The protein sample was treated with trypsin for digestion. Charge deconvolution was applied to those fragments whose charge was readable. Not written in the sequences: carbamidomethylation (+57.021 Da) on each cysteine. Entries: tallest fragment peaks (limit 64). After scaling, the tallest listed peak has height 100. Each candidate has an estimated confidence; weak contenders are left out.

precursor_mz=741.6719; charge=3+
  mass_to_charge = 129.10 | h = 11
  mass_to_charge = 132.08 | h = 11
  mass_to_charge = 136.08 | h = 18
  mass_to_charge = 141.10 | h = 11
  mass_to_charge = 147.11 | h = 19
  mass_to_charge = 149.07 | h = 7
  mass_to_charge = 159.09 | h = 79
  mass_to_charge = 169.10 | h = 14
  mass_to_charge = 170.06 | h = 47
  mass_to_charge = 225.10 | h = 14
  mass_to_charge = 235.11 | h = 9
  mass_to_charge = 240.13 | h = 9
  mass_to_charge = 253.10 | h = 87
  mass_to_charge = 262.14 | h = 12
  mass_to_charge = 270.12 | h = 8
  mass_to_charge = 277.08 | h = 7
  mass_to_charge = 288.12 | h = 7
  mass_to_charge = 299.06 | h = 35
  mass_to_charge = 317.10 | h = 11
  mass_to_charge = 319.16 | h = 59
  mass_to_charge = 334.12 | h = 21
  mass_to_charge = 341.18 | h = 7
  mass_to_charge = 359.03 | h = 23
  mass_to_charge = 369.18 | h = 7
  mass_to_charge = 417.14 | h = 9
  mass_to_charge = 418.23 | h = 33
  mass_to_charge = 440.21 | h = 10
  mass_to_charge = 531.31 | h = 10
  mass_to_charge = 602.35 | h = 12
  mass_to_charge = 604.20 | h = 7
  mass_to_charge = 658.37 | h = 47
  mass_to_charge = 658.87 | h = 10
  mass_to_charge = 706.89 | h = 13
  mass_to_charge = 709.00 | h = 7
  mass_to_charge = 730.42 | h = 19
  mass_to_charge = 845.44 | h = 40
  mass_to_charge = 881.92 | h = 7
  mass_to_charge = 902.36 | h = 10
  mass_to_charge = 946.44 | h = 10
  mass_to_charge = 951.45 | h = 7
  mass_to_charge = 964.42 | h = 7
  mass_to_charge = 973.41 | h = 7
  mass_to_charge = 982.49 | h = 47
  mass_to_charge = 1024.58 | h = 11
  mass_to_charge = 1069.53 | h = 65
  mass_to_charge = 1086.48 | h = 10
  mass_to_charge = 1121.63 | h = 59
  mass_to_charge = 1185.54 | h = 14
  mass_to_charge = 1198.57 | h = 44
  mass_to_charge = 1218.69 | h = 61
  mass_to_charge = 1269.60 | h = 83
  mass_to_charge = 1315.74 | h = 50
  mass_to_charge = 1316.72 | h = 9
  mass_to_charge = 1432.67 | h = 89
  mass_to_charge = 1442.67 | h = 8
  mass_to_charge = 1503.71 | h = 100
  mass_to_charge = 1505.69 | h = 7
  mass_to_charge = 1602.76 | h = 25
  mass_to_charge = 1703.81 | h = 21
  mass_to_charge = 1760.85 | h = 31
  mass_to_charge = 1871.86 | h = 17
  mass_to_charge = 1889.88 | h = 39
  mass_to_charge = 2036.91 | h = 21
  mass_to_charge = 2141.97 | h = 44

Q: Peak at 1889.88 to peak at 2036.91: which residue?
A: Measured gap 147.03 versus residue mass 147.04: a match to methionine (M) with oxidation.

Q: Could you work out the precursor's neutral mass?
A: Evaluating 3 × (m/z − 1.00728) gives 2221.994 Da.

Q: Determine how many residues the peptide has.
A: 20 residues long.

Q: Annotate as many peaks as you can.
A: y1-H2O+ (129.10), Y immonium (136.08), y1+ (147.11), W immonium (159.09), internal AY (235.11), y2+ (262.14), b2-CH4SO+ (270.12), internal M(ox)E (277.08), internal EGT (288.12), y3+ (319.16), b2+ (334.12), y4+ (418.23), y5+ (531.31), y6+ (602.35), y8+ (845.44), y9+ (982.49), y10+ (1069.53), y11+ (1198.57), y12+ (1269.60), y13+ (1432.67), y14+ (1503.71), y15+ (1602.76), y16+ (1703.81), y17+ (1760.85), y18-H2O+ (1871.86), y18+ (1889.88), y19+ (2036.91)

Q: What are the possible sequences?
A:
* WM(ox)EGTVAYAESHDQALVGDK | 99%

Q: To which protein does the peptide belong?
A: 1,4-alpha-glucan branching enzyme (LOC118271698, A0A9R0ELT1, Spodoptera frugiperda), residues 454 to 473; number of other genes with the same peptide: 2.

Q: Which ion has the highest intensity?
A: m/z 1503.71 is y14+: the last 14 residues (AYAESHDQALVGDK), charge 1+.

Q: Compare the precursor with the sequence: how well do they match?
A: m/z (calc) = 741.6723; error = -0.5 ppm.